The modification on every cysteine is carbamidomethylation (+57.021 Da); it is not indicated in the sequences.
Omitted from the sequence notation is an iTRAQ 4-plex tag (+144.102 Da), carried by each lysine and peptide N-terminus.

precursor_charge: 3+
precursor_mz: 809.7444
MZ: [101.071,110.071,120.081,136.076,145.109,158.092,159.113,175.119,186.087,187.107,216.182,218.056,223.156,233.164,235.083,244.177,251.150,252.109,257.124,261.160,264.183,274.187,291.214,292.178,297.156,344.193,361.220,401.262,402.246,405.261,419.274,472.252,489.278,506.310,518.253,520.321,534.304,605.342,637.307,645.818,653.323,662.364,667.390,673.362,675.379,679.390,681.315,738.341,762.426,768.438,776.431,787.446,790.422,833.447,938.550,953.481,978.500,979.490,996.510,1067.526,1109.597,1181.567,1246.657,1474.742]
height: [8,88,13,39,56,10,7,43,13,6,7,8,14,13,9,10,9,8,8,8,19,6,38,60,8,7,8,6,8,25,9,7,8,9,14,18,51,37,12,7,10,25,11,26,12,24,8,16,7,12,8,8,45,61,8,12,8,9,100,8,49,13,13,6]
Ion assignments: 175.119 (y1+), 274.187 (y2+), 361.220 (y3+), 489.278 (y4+), 675.379 (y6+), 776.431 (y7+), 833.447 (y8+), 996.510 (y9+), 1109.597 (y10+), 1246.657 (y11+), 1474.742 (y13+), 292.178 (b1+), 405.261 (b2+), 534.304 (b3+), 605.342 (b4+), 662.364 (b5+), 790.422 (b6+), 953.481 (b7+), 1067.526 (b8+), 1181.567 (b9+), 158.092 (y1-NH3+), 344.193 (y3-NH3+), 472.252 (y4-NH3+), 978.500 (y9-H2O+), 979.490 (y9-NH3+), 264.183 (a1+), 506.310 (a3+), 762.426 (a6+), 159.113 (int. SV-CO), 186.087 (int. GQ), 187.107 (int. SV), 223.156 (int. HL-CO), 251.150 (int. HL), 252.109 (int. NH), 257.124 (int. AGQ), 101.071 (imm. Q), 110.071 (imm. H), 120.081 (imm. F), 136.076 (imm. Y), 145.109 (whole tag)
First choice: FIEAGQYNNHLYGTSVQSVR (confidence 0.99)
Elemental formula: C105[13C]3H163N30[15N]O33
Precursor error: +0.5 ppm
Intensity explained: 76%
Bond coverage: 18 of 19
Measured neutral mass: 2426.211 Da
Stretches of unproven order: S15-V16

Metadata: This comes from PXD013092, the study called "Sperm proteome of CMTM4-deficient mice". Species: Mus musculus. The sample: material: sperm; itraq mix: Cmtm4 knockout and wild type. Digested with trypsin. Run on Q Exactive.